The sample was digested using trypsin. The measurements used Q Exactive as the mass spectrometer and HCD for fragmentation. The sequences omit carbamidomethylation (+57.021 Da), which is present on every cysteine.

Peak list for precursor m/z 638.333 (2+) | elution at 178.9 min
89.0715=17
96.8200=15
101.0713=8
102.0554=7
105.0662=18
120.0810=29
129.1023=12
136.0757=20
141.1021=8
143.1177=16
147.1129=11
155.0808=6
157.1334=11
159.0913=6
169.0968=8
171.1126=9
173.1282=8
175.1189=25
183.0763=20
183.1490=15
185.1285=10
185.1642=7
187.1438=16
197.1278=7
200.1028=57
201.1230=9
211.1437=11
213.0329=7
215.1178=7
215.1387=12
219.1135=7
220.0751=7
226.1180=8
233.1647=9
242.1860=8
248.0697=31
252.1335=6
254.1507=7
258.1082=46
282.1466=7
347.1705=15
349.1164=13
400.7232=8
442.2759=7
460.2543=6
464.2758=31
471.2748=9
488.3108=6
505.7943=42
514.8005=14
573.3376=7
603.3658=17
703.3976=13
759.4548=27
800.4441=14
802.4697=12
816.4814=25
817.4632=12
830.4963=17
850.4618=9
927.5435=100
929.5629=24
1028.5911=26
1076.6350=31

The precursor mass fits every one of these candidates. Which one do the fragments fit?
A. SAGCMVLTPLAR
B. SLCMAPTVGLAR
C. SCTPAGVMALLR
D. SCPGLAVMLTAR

The peptide is SCTPAGVMALLR (C). Match counts for b and y ions: 1 for A, 2 for B, 10 for C and 4 for D.

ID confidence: confident, 99%
Interpreted peaks: {"y1": 175.1189, "y5": 603.3658, "y7": 759.4548, "y8": 830.4963, "y9": 927.5435, "y9++": 464.2758, "y10": 1028.5911, "y10++": 514.8005, "b2": 248.0697, "b3": 349.1164, "y10-H2O++": 505.7943, "a2": 220.0751, "PAG internal": 226.1180}